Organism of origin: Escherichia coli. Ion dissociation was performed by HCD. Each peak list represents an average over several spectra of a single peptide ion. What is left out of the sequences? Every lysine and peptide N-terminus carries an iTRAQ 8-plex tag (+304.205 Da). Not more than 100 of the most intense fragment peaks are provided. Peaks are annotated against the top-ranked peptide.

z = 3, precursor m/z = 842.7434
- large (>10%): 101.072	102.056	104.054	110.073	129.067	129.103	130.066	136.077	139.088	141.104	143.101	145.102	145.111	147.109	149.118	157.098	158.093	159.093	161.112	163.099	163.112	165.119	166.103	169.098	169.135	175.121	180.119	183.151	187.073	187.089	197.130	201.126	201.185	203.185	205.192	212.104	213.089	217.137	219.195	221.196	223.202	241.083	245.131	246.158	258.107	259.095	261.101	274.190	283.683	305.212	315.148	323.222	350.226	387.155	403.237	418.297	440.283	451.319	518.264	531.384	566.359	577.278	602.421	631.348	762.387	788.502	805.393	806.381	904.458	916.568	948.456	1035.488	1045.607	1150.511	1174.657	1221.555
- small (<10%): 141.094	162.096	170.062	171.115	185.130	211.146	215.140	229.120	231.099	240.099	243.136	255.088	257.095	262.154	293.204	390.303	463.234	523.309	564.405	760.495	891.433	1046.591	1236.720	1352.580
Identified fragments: y1+ +R = 175.121; y2+ +V = 274.190; y3+ +E = 403.237; y4+ +D = 518.264; y5+ +L = 631.348; y6+ +M = 762.387; y7+ +E = 891.433; y8+ +G = 948.456; y9+ +S = 1035.488; y10+ +D = 1150.511; y11+ +A = 1221.555; y12+ +M = 1352.580; b1+ +L = 418.297; b2+ +I = 531.384; b3+ +A = 602.421; b4+ +W = 788.502; b5+ +Q = 916.568; b6+ +E = 1045.607; b7+ +E = 1174.657; y1-NH3+ = 158.093; a1+ = 390.303; internal-QEE = 387.155; imm Q = 101.072; imm E = 102.056; imm M = 104.054; imm W = 159.093; whole tag = 305.212
Best match: LIAWQEEMADSGEMLDEVR, 0.99
Mods: only the fixed ones | Chemical formula: C101[13C]7H172N27[15N]O37S2 | Intensity explained: 41% | Cleavages seen: 18 of 18 | Source protein: GTP pyrophosphokinase (relA, P0AG20) | Organism: Escherichia coli